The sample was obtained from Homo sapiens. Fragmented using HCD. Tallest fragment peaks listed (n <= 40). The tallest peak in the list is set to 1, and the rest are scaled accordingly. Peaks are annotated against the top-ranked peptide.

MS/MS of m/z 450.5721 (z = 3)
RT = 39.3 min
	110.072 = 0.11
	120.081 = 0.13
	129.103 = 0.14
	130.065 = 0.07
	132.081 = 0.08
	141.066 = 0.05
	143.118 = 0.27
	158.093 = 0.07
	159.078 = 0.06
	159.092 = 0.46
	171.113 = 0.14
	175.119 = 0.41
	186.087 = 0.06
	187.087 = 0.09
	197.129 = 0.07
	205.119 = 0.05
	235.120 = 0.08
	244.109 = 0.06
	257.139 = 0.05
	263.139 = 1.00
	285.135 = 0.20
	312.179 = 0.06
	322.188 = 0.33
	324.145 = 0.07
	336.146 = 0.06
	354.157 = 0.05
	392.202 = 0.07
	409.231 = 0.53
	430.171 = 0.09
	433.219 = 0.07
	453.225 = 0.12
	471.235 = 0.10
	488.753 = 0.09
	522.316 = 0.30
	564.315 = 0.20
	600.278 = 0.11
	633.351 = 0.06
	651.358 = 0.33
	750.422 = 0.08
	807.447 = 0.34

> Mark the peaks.
- imm(H), 110.072
- a2, 143.118
- y1-NH3, 158.093
- imm(W), 159.092
- b2, 171.113
- y1, 175.119
- y3^2+, 205.119
- int. PH, 235.120
- int. WG, 244.109
- y2, 312.179
- y3-NH3, 392.202
- y3, 409.231
- int. DAWG, 430.171
- y8-NH3^2+, 488.753
- y4, 522.316
- b6, 600.278
- y5-H2O, 633.351
- y5, 651.358
- y6, 750.422
- y7, 807.447

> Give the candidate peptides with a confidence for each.
VADAWGVELPHR (prob. 99%)